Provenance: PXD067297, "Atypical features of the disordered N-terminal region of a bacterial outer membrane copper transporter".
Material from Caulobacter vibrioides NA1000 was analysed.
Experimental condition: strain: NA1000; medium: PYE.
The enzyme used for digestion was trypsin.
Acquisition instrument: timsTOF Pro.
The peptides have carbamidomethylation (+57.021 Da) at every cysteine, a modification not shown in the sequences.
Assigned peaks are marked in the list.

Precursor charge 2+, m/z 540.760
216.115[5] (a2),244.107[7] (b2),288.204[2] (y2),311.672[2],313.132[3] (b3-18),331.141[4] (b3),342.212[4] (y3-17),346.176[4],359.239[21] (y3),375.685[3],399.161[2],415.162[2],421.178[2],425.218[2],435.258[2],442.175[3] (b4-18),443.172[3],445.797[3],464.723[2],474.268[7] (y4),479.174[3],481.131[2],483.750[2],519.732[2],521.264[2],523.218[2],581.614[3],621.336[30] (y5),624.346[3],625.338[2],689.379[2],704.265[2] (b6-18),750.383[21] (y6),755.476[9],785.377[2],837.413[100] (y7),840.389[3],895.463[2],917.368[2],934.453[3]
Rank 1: GWSEFDAIR
Match probability: 0.99
Modifications: none
Intensity explained: 74%
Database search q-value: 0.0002
Source protein: Long-chain fatty acid transport protein (CCNA_02179, A0A0H3CA13)
Location: 301-309
Species: Caulobacter vibrioides
Precursor neutral mass: 1079.505 Da
Residues the ladder does not order: G1-W2, I8-R9